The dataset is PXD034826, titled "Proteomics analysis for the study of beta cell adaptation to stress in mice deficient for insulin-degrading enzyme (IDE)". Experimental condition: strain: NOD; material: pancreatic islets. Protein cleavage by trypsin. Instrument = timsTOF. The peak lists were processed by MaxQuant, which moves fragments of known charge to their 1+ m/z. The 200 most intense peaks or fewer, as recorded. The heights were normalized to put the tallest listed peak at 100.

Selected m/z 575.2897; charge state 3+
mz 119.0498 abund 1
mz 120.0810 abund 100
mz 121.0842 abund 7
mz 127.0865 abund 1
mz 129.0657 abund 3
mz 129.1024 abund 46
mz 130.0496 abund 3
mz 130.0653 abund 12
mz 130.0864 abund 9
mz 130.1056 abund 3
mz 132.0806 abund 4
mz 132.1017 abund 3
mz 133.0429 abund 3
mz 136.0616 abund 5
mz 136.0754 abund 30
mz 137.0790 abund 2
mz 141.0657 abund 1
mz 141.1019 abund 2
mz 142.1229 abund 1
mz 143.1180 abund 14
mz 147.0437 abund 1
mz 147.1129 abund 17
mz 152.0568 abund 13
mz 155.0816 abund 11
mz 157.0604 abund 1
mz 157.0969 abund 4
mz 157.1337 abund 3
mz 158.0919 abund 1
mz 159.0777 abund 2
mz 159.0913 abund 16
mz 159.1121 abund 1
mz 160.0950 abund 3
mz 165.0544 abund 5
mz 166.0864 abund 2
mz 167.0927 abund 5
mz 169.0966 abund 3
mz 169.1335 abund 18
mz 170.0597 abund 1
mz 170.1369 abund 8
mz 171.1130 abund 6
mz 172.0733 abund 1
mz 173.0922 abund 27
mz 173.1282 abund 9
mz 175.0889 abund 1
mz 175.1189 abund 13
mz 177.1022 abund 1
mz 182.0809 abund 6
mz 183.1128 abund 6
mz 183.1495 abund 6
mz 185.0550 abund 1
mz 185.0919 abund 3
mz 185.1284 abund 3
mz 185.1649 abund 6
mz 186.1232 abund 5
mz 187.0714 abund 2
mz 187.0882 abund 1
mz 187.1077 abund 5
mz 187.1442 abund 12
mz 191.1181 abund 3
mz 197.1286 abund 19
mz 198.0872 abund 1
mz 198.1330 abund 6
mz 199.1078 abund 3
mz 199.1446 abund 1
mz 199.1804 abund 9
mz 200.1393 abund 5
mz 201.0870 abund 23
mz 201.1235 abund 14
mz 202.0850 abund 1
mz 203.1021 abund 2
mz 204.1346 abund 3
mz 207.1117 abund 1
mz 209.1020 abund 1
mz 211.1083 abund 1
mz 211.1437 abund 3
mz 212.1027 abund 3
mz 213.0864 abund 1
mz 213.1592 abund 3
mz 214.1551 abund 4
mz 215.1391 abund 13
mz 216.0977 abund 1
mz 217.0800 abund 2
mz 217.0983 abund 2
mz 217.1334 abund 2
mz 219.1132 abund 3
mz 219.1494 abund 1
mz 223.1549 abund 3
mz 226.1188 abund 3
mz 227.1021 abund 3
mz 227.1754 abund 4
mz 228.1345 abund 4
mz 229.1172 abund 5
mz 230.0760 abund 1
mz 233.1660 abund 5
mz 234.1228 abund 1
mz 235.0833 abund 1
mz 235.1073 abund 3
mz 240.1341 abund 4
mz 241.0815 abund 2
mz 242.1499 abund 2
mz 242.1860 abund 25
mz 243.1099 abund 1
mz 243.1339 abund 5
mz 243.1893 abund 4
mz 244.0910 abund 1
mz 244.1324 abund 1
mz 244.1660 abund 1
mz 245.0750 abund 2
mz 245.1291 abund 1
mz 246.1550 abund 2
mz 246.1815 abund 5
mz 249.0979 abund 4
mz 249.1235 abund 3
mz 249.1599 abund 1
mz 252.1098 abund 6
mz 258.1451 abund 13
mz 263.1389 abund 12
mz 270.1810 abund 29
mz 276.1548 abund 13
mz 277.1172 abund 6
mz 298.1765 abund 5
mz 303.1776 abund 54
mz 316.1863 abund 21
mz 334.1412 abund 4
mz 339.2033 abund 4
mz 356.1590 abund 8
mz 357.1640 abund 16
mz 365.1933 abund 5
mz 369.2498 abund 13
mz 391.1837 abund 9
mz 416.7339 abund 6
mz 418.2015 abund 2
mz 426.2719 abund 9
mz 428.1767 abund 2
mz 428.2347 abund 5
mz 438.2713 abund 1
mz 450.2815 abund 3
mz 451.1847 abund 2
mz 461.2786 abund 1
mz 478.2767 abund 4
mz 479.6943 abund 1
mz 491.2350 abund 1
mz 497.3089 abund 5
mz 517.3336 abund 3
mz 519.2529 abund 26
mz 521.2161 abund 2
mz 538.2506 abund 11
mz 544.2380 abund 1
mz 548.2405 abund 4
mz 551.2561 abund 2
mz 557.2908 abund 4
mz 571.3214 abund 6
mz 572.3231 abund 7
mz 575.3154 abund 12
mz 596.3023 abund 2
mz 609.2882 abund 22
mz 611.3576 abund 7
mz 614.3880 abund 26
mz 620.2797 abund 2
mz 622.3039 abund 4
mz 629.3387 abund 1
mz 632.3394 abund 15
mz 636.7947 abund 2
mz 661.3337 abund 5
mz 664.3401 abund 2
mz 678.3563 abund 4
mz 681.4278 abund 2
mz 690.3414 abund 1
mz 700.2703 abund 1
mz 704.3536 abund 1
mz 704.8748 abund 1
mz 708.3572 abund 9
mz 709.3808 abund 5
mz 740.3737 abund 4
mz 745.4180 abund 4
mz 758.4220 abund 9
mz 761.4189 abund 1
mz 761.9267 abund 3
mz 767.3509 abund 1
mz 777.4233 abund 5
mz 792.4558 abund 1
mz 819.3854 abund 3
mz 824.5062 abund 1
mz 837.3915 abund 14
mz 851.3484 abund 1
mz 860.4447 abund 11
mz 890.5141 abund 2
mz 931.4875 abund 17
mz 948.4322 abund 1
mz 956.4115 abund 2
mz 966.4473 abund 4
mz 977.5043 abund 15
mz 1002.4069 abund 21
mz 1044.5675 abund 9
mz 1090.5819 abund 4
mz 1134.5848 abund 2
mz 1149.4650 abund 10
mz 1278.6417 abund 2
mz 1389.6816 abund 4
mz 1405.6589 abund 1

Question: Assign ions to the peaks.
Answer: y1 +K (147.1129); y2 +E (276.1548); y3 +D (391.1837); y4 +F (538.2506); y5 +A (609.2882); y6 +V (708.3572); y7 +E (837.3915); y8 +E (966.4473); b1 +[Carbamidomethyl]-V (157.0969); b2 +L (270.1810); b3 +V (369.2498); b4 +G (426.2719); b5 +A (497.3089); b6 +N (611.3576); b7 +F (758.4220); y1-NH3 (130.0864); y2-H2O (258.1451); y3-H2O 2+ (187.0882); y6-H2O (690.3414); y7-H2O (819.3854); y8-H2O (948.4322); a1 (129.1024); a2 (242.1860); int(VGA) (228.1345); int(GAN) (243.1099); int(AFD) (334.1412); imm(F) (120.0810); imm(F) isotope (121.0842); a2 isotope (243.1893)

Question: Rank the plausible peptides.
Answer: [Carbamidomethyl]-VLVGANFEEVAFDEK
Estimated confidence: 0.90

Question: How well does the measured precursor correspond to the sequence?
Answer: The m/z should be 575.2894 in theory, so the error is +0.5 ppm.

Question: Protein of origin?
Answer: Protein disulfide-isomerase (P4hb, P09103), residues 373 to 387.

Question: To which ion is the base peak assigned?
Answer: The ion at m/z 120.0810 is imm(F), corresponding to the immonium ion of phenylalanine.

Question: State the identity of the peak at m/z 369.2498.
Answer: You are looking at b3 at m/z 369.2498, which corresponds to the first 3 residues (VLV), charge 1+.